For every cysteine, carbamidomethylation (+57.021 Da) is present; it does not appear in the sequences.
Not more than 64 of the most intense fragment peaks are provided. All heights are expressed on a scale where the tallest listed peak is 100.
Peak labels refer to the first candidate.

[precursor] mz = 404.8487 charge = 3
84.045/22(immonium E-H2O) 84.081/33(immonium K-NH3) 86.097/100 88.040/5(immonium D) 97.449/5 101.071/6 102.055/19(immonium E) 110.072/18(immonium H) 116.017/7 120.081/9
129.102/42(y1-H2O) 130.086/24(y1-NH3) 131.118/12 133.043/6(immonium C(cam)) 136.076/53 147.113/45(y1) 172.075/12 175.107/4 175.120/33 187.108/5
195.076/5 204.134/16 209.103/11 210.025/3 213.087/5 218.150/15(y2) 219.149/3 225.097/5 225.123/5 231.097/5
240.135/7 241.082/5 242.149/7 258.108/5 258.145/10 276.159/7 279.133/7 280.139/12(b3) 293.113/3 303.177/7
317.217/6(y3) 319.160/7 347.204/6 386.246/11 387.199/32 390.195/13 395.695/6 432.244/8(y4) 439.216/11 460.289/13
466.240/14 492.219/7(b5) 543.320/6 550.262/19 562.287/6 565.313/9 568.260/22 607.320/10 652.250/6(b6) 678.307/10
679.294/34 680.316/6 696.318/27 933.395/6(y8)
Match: AAHPDCEDVAK (prob. 99%)
Mods: only the fixed ones
Chemical formula: C49H77N15O19S
Share of listed intensity explained: 31%
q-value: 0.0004
Source protein: Armadillo repeat-containing protein 6 (Armc6, Q8BNU0)
Position in protein: 433-443
Residues the ladder does not order: A1-H3, P4-D5

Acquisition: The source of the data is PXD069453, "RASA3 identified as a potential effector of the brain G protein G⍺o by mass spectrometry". This sample is of Mus musculus origin. The proteins were cleaved with trypsin. Source instrument: Q Exactive Plus.